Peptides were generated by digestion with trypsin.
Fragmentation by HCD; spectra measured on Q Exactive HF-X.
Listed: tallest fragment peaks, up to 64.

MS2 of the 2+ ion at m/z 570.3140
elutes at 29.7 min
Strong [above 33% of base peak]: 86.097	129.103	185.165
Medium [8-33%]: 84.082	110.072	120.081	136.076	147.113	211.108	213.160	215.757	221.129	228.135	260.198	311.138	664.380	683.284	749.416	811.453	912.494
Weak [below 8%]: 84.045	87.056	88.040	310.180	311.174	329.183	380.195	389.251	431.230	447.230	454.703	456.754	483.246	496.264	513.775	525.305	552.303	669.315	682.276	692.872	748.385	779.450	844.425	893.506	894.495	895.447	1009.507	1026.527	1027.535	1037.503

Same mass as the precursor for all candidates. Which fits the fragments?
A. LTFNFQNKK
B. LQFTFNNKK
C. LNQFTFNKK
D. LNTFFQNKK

Choice D (LNTFFQNKK).

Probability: 0.99
Assignments: 84.045 = Imm-Q-NH3; 84.082 = Imm-K-NH3; 86.097 = Imm-L/I; 87.056 = Imm-N; 120.081 = Imm-F; 129.103 = y1-H2O; 147.113 = y1; 211.108 = b2-NH3; 228.135 = b2; 311.174 = b3-H2O; 329.183 = b3; 389.251 = y3; 456.754 = y7++; 513.775 = y8++; 664.380 = y5; 811.453 = y6; 894.495 = y7-H2O; 912.494 = y7; 1009.507 = y8-NH3; 1026.527 = y8